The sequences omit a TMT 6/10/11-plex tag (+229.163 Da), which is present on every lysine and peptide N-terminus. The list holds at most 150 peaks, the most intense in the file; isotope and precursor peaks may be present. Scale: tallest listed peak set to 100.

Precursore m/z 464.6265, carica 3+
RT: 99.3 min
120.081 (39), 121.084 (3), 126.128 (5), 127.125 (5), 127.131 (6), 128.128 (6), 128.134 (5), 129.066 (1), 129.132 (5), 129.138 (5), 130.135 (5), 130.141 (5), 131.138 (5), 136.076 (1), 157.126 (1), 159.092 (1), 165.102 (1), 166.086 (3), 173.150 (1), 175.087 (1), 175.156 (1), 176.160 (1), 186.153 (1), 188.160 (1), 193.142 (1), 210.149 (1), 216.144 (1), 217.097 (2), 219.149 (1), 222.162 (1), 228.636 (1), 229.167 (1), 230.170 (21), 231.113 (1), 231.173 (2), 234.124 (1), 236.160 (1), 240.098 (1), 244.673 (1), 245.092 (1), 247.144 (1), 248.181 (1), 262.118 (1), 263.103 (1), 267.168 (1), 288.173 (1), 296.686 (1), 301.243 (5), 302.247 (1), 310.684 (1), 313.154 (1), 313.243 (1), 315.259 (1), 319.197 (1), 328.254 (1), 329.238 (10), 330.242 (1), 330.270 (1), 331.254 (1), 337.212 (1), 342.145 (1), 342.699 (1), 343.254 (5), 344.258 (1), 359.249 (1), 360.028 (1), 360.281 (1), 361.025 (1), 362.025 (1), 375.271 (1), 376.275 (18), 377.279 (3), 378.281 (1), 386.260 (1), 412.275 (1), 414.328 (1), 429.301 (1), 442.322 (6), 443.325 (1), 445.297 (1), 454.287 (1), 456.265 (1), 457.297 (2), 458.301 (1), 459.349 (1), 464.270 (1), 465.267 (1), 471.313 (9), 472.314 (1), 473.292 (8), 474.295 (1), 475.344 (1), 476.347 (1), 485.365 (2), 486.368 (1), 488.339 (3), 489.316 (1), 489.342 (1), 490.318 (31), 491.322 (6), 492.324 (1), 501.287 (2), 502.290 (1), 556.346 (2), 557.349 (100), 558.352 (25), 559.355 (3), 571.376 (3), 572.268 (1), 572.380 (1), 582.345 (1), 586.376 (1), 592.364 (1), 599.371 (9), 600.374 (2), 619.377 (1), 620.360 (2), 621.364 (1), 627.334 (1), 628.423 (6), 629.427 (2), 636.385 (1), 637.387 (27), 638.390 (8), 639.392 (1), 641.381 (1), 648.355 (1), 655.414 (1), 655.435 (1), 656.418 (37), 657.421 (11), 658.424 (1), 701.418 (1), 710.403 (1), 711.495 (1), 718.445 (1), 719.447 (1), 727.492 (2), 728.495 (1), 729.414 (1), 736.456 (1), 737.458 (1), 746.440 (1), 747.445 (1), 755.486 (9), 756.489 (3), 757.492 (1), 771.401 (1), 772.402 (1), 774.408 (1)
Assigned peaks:
376.275	y1
490.318	y2
637.387	y3
319.197	y3²⁺
736.456	y4
329.238	b1
442.322	b2
557.349	b3
656.418	b4
755.486	b5
359.249	y1-NH3
473.292	y2-NH3
619.377	y3-H2O
620.360	y3-NH3
310.684	y3-NH3²⁺
718.445	y4-H2O
301.243	a1
414.328	a2
628.423	a4
727.492	a5
219.149	internal-VF-CO
234.124	internal-FN-CO
247.144	internal-VF
262.118	internal-FN
120.081	immonium F
230.170	tag ion
126.128	tag reporter
127.125	tag reporter
127.131	tag reporter
128.128	tag reporter
128.134	tag reporter
129.132	tag reporter
129.138	tag reporter
130.135	tag reporter
130.141	tag reporter
131.138	tag reporter
121.084	immonium F M+1
231.173	tag ion M+1
302.247	a1 M+1
330.242	b1 M+1
377.279	y1 M+1
378.281	y1 M+2
443.325	b2 M+1
474.295	y2-NH3 M+1
491.322	y2 M+1
492.324	y2 M+2
558.352	b3 M+1
559.355	b3 M+2
621.364	y3-NH3 M+1
629.427	a4 M+1
638.390	y3 M+1
639.392	y3 M+2
657.421	b4 M+1
658.424	b4 M+2
719.447	y4-H2O M+1
728.495	a5 M+1
737.458	y4 M+1
756.489	b5 M+1
757.492	b5 M+2
Rank 1: VIDVVFNK
Confidence: firm, 99%
Mods: only the fixed ones | Calculated mass: 1390.8590 Da | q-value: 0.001 | Observed mass: 1390.858 Da

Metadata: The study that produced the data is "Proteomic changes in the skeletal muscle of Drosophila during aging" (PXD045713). The sample comes from Drosophila melanogaster. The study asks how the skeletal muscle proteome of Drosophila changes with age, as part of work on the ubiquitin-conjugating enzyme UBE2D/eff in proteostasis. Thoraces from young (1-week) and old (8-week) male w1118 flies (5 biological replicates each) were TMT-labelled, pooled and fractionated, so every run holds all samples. Digestion protease: trypsin. Fragmentation: HCD; instrument: Orbitrap Fusion.